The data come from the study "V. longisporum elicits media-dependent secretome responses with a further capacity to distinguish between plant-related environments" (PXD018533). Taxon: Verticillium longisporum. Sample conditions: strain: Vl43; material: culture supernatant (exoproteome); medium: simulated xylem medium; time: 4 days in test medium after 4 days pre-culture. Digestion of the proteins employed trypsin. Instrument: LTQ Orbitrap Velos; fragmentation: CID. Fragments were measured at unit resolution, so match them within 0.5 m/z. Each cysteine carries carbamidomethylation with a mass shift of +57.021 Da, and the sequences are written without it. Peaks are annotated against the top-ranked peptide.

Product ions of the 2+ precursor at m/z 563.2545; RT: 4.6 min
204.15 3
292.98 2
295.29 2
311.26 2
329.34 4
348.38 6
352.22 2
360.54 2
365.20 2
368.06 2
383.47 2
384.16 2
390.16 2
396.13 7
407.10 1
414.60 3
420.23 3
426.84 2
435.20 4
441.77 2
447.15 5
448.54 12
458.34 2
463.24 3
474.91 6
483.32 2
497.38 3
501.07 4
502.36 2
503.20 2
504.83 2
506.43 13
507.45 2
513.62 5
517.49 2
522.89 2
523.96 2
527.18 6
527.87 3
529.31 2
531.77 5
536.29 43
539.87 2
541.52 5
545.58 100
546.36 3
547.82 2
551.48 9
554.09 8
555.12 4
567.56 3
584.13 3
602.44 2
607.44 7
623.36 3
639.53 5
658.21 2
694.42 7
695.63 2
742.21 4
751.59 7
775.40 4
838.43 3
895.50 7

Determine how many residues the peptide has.
A total of 13 residues.

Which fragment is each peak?
348.38 y4
506.43 y6
607.44 y7
694.42 y8
751.59 y9
838.43 y10
895.50 y11
448.54 y11 2+
507.45 y6 isotope

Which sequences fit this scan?
ETGSGSTGTSGGK
Assignment confidence: 0.99

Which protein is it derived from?
Asl1-like glycosyl hydrolase catalytic domain-containing protein (BN1708_012349, A0A0G4L911), residues 121 to 133 (not unique: other genes encoding it, 1).

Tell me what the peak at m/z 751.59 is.
The signal at m/z 751.59 is annotated y9: the last 9 residues (GSTGTSGGK), charge 1+.

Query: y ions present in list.
y4, y6, y7, y8, y9, y10 and y11.